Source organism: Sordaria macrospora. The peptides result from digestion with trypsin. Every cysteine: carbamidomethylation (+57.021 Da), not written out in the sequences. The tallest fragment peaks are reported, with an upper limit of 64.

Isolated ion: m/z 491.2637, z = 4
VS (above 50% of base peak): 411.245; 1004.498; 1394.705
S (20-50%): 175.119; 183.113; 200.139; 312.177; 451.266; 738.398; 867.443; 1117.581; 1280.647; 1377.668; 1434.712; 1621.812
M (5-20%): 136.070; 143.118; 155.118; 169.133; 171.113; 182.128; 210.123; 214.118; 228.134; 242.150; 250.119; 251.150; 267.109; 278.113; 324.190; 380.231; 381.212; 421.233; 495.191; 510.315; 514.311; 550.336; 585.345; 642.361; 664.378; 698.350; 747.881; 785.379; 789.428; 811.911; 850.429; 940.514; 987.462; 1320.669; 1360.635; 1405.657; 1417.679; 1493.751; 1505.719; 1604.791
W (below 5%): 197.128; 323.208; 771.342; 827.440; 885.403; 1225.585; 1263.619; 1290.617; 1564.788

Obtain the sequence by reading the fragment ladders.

Precursor m/z 491.2637, charge 4+, neutral mass 1961.026 Da.

With water plus a proton (19.018) as the starting point, the y ladder from the C-terminus reads:
y1 175.119: +156.101 = R
y2 312.177: +137.058 = H
y3 411.245: +99.068 = V
y4 510.315: +99.070 = V
y6 738.398: +228.083 = a gap (could be M + P, or N + N, in either order)
y7 867.443: +129.045 = E
y8 1004.498: +137.055 = H
y9 1117.581: +113.083 = L/I
y10 1280.647: +163.066 = Y
y11 1394.705: +114.058 = N
Going from the last y ion to the whole peptide (MH+): 567.33 = unidentified residues

Together the steps give [567.33 Da]NYLHE[228.083 Da]VVHR, with each open stretch written as its mass. Any L could be I.

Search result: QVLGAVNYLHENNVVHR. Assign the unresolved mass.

- QVLGAV: calculated 567.338, observed 567.33
- NN: calculated 228.086, observed 228.083
Peptide mass: 1961.023 Da (calculated).

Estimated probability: 99%
Marked peaks:
* 143.118 = LG-28 internal
* 171.113 = LG internal
* 175.119 = y1
* 200.139 = a2
* 210.123 = b2-18
* 214.118 = VN internal
* 228.134 = b2
* 242.150 = LGA internal
* 250.119 = NY-28 internal
* 251.150 = LH internal
* 267.109 = HE internal
* 278.113 = NY internal
* 312.177 = y2
* 323.208 = b3-18
* 324.190 = b3-17
* 380.231 = b4-18
* 381.212 = b4-17
* 411.245 = y3
* 451.266 = b5-18
* 495.191 = HENN internal
* 510.315 = y4
* 550.336 = b6-18
* 664.378 = b7-18
* 738.398 = y6
* 827.440 = b8-18
* 867.443 = y7
* 940.514 = b9-18
* 987.462 = y8-17
* 1004.498 = y8
* 1117.581 = y9
* 1263.619 = y10-17
* 1280.647 = y10
* 1320.669 = b12-18
* 1377.668 = y11-17
* 1394.705 = y11
* 1434.712 = b13-18
* 1493.751 = y12
* 1564.788 = y13
* 1604.791 = y14-17
* 1621.812 = y14